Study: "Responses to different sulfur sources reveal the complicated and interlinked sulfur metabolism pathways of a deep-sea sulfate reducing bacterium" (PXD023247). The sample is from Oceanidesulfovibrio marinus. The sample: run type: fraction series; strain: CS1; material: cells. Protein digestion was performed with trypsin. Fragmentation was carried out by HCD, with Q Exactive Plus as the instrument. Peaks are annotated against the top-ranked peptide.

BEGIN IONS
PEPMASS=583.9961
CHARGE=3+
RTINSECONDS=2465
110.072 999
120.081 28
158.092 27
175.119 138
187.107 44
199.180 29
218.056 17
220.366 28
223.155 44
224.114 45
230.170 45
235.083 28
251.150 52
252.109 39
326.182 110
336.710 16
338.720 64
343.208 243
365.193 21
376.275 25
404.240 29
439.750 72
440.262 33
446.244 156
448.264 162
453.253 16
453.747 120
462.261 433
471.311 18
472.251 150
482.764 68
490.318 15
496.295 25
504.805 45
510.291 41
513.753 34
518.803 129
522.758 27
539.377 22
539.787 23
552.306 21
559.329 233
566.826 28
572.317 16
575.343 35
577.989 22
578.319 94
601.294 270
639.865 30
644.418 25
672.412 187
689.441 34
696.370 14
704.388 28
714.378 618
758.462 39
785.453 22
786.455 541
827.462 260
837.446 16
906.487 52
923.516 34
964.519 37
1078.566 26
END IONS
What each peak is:
y(1)+	175.12
y(3)+	343.21
y(4)+	472.25
y(5)+	601.29
y(6)+	714.38
y(7)+	827.46
y(8)+	964.52
y(8)++	482.76
y(9)+	1078.57
y(9)++	539.79
b(2)+	446.24
b(3)+	559.33
b(4)+	672.41
b(5)+	786.46
b(6)+	923.52
b(6)++	462.26
b(7)++	518.80
b(8)++	575.34
b(9)++	639.87
b(10)++	704.39
y(1)-NH3+	158.09
y(3)-NH3+	326.18
y(6)-H2O+	696.37
b(6)-NH3+	906.49
b(6)-H2O++	453.25
b(6)-NH3++	453.75
b(7)-NH3++	510.29
b(8)-NH3++	566.83
a(4)+	644.42
a(5)+	758.46
p-H2O+++	577.99
p-NH3+++	578.32
internal HL-CO	223.16
internal NH-CO	224.11
internal HL	251.15
internal NH	252.11
internal INH	365.19
immonium H	110.07
whole tag	230.17
Ranking:
  [+229.1629]-TDLINHLIEEPAR | 0.99
Formula: C74[13C]4H129N20[15N]O24; Monoisotopic mass: 1748.9624 Da; Share of listed intensity explained: 86%; Bond coverage: 10 of 12; Organism: Oceanidesulfovibrio marinus